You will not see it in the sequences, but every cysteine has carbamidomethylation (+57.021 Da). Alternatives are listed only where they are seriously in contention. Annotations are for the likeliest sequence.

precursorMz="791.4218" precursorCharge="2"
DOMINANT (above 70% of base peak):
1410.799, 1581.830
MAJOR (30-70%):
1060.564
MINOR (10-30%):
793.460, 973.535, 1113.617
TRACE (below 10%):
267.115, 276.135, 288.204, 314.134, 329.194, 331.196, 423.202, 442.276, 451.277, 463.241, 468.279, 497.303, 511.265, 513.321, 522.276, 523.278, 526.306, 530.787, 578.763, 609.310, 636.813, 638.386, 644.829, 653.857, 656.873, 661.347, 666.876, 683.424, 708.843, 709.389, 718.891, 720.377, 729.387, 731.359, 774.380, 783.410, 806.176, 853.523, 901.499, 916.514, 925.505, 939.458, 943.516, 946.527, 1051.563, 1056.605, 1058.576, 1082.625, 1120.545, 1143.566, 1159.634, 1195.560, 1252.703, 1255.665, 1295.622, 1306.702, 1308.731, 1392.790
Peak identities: y2 +LR 288.20 | y7 916.51 | y8 +G 973.54 | y9 +S 1060.56 | y9++ 530.79 | y10 +V 1159.63 | y11 +F 1306.70 | y11++ 653.86 | b2 +FQ 276.14 | b3 +F 423.20 | b4 +V 522.28 | b5 +S 609.31 | b10 1195.56 | p 1581.83
Proposed peptide: FQFVSGADEK(+86.04)VLR
Est. probability: 75%
Other contenders: something unlisted (prob. 25%)
Neutral mass: 1580.829 Da

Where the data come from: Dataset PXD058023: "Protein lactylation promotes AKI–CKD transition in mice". Sample species: Mus musculus. Recorded for this sample: material: kidney. Digestion was done with trypsin. Which instrument? timsTOF Pro. Processing: isotope clusters collapsed and converted to charge 1; other peaks left as measured.